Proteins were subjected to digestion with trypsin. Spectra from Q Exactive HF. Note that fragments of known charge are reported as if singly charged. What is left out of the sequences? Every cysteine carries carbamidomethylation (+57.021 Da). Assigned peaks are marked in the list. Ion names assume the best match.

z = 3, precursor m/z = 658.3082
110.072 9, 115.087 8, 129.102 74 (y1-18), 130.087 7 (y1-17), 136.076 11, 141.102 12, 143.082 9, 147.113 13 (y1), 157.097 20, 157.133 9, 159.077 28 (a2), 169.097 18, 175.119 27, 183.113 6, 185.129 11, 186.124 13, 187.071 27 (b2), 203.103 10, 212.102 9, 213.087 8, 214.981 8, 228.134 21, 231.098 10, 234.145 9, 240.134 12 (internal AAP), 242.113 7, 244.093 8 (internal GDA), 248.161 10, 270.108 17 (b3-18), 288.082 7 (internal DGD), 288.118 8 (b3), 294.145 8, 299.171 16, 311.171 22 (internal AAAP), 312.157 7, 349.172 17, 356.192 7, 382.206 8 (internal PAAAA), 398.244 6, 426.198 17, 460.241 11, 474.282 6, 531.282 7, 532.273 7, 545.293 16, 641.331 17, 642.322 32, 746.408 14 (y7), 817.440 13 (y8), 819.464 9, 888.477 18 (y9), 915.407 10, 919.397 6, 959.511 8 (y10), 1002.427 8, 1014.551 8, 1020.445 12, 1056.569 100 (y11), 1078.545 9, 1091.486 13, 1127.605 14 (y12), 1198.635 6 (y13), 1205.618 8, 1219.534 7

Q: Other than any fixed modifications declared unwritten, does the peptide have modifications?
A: No reportable modification.

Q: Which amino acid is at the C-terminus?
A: K, lysine.

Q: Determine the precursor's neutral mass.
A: 1971.903 Da, which is the difference m/z − 1.00728 multiplied by 3.

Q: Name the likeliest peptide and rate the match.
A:
1. DATEDGDAAAPAAAAAEEAKK | high, 99%

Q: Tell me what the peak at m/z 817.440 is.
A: The signal at m/z 817.440 corresponds to y8, namely the last 8 residues (AAAEEAKK), charge 1+.

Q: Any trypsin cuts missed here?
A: 1 skipped, after K20.

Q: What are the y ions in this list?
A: y1, y7, y8, y9, y10, y11, y12 and y13.